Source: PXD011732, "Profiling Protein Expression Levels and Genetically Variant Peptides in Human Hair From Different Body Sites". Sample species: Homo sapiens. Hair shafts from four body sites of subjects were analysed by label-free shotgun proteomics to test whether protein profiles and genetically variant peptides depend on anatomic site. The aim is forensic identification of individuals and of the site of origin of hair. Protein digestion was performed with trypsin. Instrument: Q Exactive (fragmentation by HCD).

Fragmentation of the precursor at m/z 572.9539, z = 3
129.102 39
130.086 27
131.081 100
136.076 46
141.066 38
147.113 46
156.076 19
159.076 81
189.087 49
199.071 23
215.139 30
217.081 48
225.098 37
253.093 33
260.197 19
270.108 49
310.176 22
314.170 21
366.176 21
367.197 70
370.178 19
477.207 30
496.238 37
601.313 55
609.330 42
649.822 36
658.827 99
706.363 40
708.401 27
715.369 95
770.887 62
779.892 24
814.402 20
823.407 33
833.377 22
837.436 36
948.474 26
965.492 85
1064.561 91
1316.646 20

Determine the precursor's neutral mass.
The neutral mass is 1715.840 Da, from (m/z − 1.00728) × 3.

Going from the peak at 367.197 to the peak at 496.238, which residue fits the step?
The two peaks differ by 129.041; this matches glutamate (E), residue mass 129.043.

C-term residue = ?
Lysine [K].

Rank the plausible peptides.
ASELDHVQEVLEGYK - almost certain, 99%

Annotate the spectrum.
y1-H2O+ (129.102), y1-NH3+ (130.086), a2+ (131.081), imm Y (136.076), b2-H2O+ (141.066), y1+ (147.113), b2+ (159.076), internal-SE-CO (189.087), internal-SE-H2O (199.071), internal-SE (217.081), internal-DH-CO (225.098), internal-DH (253.093), b3-H2O+ (270.108), y2+ (310.176), internal-LDH (366.176), y3+ (367.197), y4+ (496.238), y10++ (601.313), y5+ (609.330), y11-H2O++ (649.822), y11++ (658.827), y12-H2O++ (706.363), y12++ (715.369), y13-H2O++ (770.887), y13++ (779.892), y14-H2O++ (814.402), y14++ (823.407), y7+ (837.436), y8-NH3+ (948.474), y8+ (965.492), y9+ (1064.561), y11+ (1316.646)

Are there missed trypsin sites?
Zero.

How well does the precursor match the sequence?
theoretical_mz=572.9528; error=+1.9 ppm.

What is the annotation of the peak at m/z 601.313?
The peak at m/z 601.313 belongs to y10++, i.e. the last 10 residues (HVQEVLEGYK), charge 2+.

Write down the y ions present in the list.
y1, y2, y3, y4, y5, y7, y8, y9, y10, y11, y12, y13 and y14.